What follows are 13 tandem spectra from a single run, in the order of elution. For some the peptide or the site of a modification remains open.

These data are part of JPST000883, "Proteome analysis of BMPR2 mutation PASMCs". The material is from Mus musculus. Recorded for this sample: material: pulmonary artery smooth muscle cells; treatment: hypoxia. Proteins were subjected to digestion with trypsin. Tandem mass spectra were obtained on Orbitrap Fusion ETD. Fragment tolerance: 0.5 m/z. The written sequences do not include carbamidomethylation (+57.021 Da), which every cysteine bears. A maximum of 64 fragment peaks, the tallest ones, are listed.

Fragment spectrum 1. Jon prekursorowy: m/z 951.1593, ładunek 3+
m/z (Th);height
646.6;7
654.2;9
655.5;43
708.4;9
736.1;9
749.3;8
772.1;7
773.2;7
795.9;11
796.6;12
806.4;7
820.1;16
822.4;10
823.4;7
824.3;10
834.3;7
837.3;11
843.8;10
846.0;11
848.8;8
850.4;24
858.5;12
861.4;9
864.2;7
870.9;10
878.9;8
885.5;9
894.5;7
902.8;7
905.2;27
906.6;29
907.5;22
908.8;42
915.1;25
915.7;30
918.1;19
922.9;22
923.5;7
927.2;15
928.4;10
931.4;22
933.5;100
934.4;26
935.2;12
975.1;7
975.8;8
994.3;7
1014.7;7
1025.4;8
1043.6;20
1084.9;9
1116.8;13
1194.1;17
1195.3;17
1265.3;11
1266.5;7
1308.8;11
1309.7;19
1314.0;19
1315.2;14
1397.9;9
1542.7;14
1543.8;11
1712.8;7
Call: KPPAAPQQPQPPAPHPPQHPQNQAHR
Confidence in the match: probable
Alternative assignments: none close
Residues the ladder does not order: P6-Q10, P11-A13, P14-H15, P16-Q18, P20-R26
Fragment assignments:
mz,ion
933.5,b18 2+
908.8,y25 3+
905.2,y16 2+
850.4,y7
1043.6,b10
1309.7,y11
1314.0,y24 2+
1194.1,y21 2+
1542.7,b15
796.6,y21 3+
1265.3,y23 2+
1308.8,b13
1025.4,b10-H2O
772.1,b15 2+

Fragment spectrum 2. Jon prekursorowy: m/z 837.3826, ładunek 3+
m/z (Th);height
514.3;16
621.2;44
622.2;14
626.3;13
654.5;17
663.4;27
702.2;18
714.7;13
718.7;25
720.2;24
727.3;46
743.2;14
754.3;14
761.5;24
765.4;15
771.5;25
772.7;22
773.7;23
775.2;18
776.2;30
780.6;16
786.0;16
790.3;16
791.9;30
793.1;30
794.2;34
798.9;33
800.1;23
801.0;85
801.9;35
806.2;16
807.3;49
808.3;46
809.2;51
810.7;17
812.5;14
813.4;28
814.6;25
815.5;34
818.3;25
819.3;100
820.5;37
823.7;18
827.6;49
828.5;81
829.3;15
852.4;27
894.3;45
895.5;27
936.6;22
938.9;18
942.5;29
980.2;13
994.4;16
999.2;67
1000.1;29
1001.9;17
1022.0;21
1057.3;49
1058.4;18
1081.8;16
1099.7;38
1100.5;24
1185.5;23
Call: ALQSNPSERENVQYSSVNGDCR
Confidence in the match: probable
Alternative assignments: none close
Residues the ladder does not order: A1-L2, S4-N5, P6-V12, N18-R22
Fragment assignments:
mz,ion
999.2,y17 2+
809.2,b14 2+
1057.3,y9
807.3,y7
727.3,b13 2+
894.3,y8
621.2,y5
1099.7,y19 2+
776.2,y20 3+
852.4,b15 2+
663.4,b12 2+
895.5,y8 13C
720.2,y6
1185.5,y10
936.6,b17-H2O 2+
1022.0,b19-H2O 2+
1058.4,y9 13C
514.3,b5
790.3,y7-NH3
622.2,y5 13C

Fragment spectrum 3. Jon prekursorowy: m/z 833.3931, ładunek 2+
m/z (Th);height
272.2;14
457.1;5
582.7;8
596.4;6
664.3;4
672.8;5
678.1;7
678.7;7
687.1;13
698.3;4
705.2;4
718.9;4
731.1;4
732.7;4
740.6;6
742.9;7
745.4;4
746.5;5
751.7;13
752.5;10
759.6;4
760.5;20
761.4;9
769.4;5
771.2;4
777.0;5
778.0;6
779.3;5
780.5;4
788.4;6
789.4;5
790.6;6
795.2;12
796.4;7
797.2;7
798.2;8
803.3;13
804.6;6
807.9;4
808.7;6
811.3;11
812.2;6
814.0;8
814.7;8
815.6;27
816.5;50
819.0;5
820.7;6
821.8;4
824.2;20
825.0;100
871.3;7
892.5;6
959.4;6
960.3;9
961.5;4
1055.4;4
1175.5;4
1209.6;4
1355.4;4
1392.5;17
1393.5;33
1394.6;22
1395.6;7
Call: QGPGPSRDYNHYFK
Confidence in the match: secure
Alternative assignments: none close
Residues the ladder does not order: G2-D8, Y9-H11, F13-K14
Fragment assignments:
mz,ion
824.2,p-H2O 2+
760.5,b13 2+ or y13-H2O 2+
687.1,b12 2+
795.2,b8
796.4,b8 13C
871.3,y6
769.4,y13 2+
457.1,y3
1209.6,b11
1055.4,b10-NH3

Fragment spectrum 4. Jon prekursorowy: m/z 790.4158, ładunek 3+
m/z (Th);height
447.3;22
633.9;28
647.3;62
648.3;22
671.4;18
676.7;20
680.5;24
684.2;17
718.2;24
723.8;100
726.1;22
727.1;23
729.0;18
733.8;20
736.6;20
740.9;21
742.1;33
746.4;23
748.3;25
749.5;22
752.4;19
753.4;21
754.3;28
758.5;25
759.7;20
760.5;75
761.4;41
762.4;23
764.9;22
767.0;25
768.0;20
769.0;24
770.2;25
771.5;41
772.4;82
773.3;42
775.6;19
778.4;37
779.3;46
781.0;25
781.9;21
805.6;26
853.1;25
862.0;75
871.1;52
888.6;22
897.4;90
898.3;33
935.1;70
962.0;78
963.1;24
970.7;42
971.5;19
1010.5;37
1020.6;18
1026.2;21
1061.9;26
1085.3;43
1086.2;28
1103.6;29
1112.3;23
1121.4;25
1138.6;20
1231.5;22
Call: SLTQAKEESEKQLHLAEAQTK
Confidence in the match: secure
Alternative assignments: none close
Residues the ladder does not order: S1-L2, T3-Q4, S9-E10, A16-E17, A18-Q19
Fragment assignments:
mz,ion
723.8,y19 3+
897.4,y8
962.0,b17 2+
760.5,y7
862.0,b15 2+
935.1,y16 2+
647.3,y6
871.1,y15 2+
1085.3,y19 2+
970.7,y17 2+
761.4,y7 13C
1010.5,y9
898.3,y8 13C
742.1,y13 2+
633.9,y11 2+
1061.9,b19 2+
805.6,b14 2+
758.5,b7
853.1,b15-H2O 2+
680.5,b12 2+
1112.3,b20 2+
447.3,y4
648.3,y6 13C
888.6,b16-H2O 2+
1231.5,b11
1138.6,y10
671.4,b12-H2O 2+

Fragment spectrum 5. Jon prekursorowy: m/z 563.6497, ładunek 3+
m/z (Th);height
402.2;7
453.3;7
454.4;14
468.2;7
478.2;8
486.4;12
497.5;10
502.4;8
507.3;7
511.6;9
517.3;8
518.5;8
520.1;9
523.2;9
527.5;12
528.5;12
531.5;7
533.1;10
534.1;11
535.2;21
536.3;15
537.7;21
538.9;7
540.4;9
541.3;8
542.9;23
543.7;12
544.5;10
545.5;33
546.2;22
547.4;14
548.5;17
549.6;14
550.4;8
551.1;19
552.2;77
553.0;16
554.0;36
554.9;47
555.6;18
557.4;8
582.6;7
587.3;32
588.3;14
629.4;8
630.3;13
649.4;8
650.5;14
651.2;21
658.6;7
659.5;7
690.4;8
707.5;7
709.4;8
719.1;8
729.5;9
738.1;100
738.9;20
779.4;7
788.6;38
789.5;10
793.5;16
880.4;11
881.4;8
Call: ITGCTSPGKTVTIVVR
Confidence in the match: secure
Alternative assignments: none close
Residues the ladder does not order: T5-T10, I13-R16
Fragment assignments:
mz,ion
738.1,y14 2+
552.2,b11 2+
788.6,y15 2+
587.3,y5
588.3,y5 13C
486.4,y4
502.4,b10 2+
629.4,y12 2+
709.4,y13 2+

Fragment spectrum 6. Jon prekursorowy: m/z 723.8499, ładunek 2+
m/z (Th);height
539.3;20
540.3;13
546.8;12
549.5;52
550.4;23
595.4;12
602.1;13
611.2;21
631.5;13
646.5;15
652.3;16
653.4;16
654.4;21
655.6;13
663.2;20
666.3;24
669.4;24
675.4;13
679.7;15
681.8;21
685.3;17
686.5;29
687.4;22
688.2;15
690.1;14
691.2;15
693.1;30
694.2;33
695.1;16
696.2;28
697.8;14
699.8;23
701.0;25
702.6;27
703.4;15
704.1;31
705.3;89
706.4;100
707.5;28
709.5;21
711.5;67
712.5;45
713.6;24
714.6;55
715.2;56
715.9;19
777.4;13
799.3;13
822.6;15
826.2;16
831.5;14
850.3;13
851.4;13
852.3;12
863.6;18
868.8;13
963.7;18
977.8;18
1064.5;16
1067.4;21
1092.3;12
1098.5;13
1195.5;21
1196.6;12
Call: HNQTNSILFCGR
Confidence in the match: probable
Alternative assignments: none close
Residues the ladder does not order: H1-N2, T4-N5, S6-I7, F9-R12
Fragment assignments:
mz,ion
715.2,p-H2O 2+
1195.5,y10
1067.4,y9
539.3,y4
652.3,y5
777.4,b7-H2O
1196.6,y10 13C
595.4,b5

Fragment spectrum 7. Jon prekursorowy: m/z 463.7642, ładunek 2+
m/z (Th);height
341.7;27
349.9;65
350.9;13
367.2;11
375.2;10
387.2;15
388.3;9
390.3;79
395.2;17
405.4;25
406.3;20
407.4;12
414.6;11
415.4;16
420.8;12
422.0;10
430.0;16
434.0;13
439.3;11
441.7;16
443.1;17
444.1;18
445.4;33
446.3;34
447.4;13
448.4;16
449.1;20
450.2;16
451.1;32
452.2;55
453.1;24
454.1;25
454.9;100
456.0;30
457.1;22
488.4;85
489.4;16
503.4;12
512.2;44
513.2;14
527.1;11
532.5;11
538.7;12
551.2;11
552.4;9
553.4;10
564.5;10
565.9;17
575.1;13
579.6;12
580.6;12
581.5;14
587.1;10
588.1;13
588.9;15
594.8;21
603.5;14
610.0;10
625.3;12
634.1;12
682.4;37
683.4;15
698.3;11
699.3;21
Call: FPGIHSLR
Confidence in the match: secure
Alternative assignments: none close
Residues the ladder does not order: S6-R8
Fragment assignments:
mz,ion
454.9,p-H2O 2+
390.3,y7 2+
512.2,y4
682.4,y6
683.4,y6 13C
513.2,y4 13C
625.3,y5
375.2,y3

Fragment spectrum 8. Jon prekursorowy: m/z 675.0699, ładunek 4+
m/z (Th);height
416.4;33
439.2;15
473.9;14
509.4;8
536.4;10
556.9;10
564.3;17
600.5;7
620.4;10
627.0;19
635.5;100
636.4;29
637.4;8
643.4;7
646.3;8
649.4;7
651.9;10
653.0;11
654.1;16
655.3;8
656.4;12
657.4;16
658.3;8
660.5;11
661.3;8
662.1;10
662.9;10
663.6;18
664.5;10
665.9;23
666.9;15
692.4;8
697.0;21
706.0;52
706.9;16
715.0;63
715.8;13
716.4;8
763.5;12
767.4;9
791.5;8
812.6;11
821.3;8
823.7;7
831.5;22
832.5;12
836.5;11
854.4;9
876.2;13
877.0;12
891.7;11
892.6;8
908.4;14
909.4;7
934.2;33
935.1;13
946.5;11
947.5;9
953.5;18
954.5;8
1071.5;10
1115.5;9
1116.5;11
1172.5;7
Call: AGDGRPCPTAESASAPPEDPNVNFLK
Confidence in the match: probable
Alternative assignments: none close
Residues the ladder does not order: A1-E11, A13-A15, P17-E18, P20-N21, V22-K26
Fragment assignments:
mz,ion
635.5,y11 2+ or b13 2+
715.0,b15 2+
934.2,b19 2+
416.4,y7 2+
831.5,y7
439.2,b5-H2O
473.9,y8 2+
876.2,b18 2+ or y25 3+
832.5,y7 13C
763.5,b16 2+
946.5,y8
620.4,y5
556.9,b11 2+
716.4,y6-H2O
1172.5,y10
600.5,b12 2+

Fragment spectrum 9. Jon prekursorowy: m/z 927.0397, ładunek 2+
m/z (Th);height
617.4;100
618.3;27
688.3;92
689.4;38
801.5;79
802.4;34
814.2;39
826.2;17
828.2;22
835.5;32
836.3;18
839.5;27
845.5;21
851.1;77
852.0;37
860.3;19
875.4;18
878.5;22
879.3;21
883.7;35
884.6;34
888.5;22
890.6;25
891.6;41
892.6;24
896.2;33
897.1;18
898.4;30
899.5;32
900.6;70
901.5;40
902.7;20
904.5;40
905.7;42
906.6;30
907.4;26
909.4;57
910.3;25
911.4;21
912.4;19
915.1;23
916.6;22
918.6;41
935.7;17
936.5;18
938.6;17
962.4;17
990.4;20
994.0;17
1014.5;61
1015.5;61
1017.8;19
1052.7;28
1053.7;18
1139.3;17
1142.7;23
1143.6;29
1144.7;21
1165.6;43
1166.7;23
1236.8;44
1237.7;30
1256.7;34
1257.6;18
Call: LLIEQNKNVIAPLMTR
Confidence in the match: secure
Alternative assignments: none close
Residues the ladder does not order: I3-Q5, P12-R16
Fragment assignments:
mz,ion
617.4,y5
688.3,y6
801.5,y7
900.6,y8
1014.5,y9
1236.8,b11
1165.6,b10
901.5,y8 13C
814.2,y14 2+
689.4,y6 13C
802.4,y7 13C
1256.7,y11
1237.7,b11 13C
1052.7,b9
618.3,y5 13C
839.5,b7
1166.7,b10 13C
1142.7,y10
1257.6,y11 13C
1053.7,b9 13C
936.5,b8-NH3

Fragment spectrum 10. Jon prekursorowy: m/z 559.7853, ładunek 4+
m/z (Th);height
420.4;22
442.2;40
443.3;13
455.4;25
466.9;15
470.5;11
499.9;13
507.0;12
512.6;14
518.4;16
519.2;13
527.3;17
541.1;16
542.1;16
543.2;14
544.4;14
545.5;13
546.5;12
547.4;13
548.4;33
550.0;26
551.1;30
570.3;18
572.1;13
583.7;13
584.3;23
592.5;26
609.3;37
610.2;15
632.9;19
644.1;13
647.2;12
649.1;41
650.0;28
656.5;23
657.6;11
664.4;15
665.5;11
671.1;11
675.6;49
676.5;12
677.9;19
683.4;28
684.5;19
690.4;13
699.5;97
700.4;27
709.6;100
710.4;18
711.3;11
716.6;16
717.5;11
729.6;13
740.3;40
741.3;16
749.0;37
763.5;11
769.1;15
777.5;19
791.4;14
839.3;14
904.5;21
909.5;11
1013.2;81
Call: KFTTMMVTLNCPELQPPTK
Confidence in the match: secure
Alternative assignments: none close
Residues the ladder does not order: K1-M5, P12-E13, P16-K19
Fragment assignments:
mz,ion
699.5,y12 2+
649.1,y11 2+
740.3,b6
442.2,y4
749.0,y13 2+
609.3,b5
683.4,y6
592.5,y10 2+
584.3,b10 2+
420.4,b7 2+
777.5,b13 2+
570.3,y5
527.3,b9 2+
741.3,b6 13C
610.2,b5 13C
664.4,b11 2+
839.3,b7
443.3,y4 13C
909.5,y8

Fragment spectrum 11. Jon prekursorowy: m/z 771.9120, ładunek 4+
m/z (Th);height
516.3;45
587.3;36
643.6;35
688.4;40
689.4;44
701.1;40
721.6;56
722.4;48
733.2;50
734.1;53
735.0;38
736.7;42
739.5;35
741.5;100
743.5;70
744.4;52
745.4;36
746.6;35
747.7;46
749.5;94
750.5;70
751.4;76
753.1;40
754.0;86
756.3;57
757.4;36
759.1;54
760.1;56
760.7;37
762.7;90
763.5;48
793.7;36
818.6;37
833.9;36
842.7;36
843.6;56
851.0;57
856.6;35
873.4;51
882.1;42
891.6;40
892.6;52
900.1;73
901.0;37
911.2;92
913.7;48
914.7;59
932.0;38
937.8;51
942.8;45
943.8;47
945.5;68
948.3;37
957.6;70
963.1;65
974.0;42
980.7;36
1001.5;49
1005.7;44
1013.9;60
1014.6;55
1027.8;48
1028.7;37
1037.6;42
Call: LLQLKSEEMQTVQQEQILQETQALQK
Confidence in the match: probable
Alternative assignments: none close
Residues the ladder does not order: L1-T11, V12-Q16, Q19-E20, Q22-K26
Fragment assignments:
mz,ion
957.6,b16 2+
945.5,y8
892.6,y15 2+
688.4,y6
587.3,y5

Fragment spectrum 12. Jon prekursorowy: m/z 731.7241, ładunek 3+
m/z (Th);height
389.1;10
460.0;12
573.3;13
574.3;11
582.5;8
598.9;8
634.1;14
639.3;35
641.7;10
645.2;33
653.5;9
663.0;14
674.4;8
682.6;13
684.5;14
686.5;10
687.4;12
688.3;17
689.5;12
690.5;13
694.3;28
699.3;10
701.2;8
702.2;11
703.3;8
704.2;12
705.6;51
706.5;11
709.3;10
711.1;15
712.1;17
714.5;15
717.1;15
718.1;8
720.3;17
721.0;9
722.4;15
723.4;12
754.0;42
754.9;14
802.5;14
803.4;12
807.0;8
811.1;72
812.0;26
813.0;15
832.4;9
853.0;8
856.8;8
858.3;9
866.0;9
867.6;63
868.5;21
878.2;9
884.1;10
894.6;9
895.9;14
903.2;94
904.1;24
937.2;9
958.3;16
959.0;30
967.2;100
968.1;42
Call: IFQALNGATDEVVLKFENGK
Confidence in the match: probable
Alternative assignments: none close
Residues the ladder does not order: I1-F2, G7-T9, D10-L14, K15-K20
Fragment assignments:
mz,ion
967.2,y18 2+
903.2,y17 2+
811.1,y15 2+
867.6,y16 2+
754.0,y14 2+
639.3,y11 2+
645.2,y18 3+
722.4,y6
573.3,b5
687.4,b6
389.1,b3

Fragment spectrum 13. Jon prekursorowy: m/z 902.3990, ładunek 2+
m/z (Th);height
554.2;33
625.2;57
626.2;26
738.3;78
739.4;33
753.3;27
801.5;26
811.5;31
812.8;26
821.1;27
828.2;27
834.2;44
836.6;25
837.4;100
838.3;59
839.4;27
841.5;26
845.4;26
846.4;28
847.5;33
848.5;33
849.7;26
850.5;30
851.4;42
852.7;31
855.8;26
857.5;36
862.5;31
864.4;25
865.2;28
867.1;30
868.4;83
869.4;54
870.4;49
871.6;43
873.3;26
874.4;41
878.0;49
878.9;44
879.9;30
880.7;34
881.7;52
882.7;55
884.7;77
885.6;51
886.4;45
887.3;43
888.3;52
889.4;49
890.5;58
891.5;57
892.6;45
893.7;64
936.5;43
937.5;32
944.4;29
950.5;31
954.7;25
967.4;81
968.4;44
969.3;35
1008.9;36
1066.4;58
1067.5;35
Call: M(+15.99)RSYGVSAPGSLSCCR
Confidence in the match: uncertain
Alternative assignments: none close
Fragment assignments:
mz,ion
868.4,b8
893.7,p-H2O 2+
869.4,b8 13C
936.5,y8
554.2,b4
937.5,y8 13C